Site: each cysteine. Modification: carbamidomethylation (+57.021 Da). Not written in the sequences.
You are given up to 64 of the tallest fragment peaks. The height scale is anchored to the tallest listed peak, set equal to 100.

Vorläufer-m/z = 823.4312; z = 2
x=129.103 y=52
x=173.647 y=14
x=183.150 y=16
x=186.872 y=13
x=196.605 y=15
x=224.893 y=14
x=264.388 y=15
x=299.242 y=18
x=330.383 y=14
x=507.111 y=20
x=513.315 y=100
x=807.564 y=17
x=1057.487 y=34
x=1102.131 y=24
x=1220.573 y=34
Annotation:
513.315: y5
1057.487: y10
1220.573: y11
299.242: a3
Best hit: KVVVYGEQDDPAVAR [tentative, 60%]
Observed mass: 1644.848 Da

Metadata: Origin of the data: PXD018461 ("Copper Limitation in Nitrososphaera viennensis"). Organism: Nitrososphaera viennensis EN76. Experimental condition: strain: EN76; material: cells; treatment: copper limitation (TETA chelator); time: 13 days; extract: TRIzol protein extract. Enzyme used for proteolysis: trypsin. Instrument: Q Exactive Plus. Fragments with a clear isotope pattern were recalculated as singly charged ions.